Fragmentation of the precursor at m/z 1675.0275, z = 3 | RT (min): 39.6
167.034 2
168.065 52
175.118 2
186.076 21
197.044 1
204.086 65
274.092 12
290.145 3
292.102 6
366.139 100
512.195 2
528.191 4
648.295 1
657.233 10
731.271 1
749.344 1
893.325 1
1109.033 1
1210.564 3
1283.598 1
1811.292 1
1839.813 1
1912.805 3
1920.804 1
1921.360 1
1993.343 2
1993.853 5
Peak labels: nothing assigned
Candidate: unknown
Precursor neutral mass: 5022.061 Da

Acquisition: The digestion used trypsin. The method of fragmentation was HCD.